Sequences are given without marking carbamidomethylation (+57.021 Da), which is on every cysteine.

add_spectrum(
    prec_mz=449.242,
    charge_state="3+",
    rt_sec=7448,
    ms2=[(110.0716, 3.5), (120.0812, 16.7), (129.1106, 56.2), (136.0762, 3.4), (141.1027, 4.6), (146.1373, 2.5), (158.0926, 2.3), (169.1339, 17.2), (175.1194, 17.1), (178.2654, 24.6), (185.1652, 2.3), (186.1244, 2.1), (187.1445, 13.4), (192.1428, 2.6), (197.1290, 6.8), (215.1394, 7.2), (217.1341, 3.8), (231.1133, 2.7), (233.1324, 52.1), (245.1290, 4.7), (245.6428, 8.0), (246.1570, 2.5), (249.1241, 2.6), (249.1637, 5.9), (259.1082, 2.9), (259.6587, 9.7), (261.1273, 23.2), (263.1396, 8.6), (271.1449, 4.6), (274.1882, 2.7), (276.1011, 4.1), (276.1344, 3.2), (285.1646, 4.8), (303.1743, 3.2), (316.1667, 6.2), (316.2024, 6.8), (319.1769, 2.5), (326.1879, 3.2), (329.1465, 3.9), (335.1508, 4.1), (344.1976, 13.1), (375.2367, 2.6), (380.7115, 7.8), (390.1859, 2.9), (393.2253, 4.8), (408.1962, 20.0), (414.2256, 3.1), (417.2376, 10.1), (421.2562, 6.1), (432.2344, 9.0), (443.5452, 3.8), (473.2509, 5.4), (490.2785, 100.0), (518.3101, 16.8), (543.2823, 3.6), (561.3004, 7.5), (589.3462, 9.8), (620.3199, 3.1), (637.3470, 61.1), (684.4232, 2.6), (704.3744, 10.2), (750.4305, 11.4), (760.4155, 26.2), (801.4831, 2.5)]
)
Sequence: TIVDNVDAPFVR - 99%
Mods: none
Formula: C60H96N16O19
Share of listed intensity explained: 17%
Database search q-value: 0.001
Measured neutral mass: 1344.704 Da
Residues whose order the peaks leave open: T1-I2, V3-N5
Fragment annotation: y1 175.1194 | y2 274.1882 | y3 421.2562 | y4 518.3101 | y4(2+) 259.6587 | y5 589.3462 | y6 704.3744 | b2 215.1394 | b5 543.2823 | y1-NH3 158.0926 | b2-H2O 197.1290 | a2 187.1445 | imm(F) 120.0812
Likely also present: M(+15.99)LFPFAR (2+), giving y2 246.1570 | b2 261.1273 | y3 393.2253 | b3 408.1962 | y4 490.2785 | y5 637.3470 | y6 750.4305

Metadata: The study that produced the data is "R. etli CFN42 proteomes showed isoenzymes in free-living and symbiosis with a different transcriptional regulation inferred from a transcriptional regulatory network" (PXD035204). The sample was obtained from Rhizobium etli CFN 42. Sample conditions: strain: CFN42; material: free-living cells; setting: free-living culture; time: 6 h growth; medium: minimal medium with ammonium chloride and succinate. The protease here was trypsin. Fragmentation: HCD; instrument: LTQ.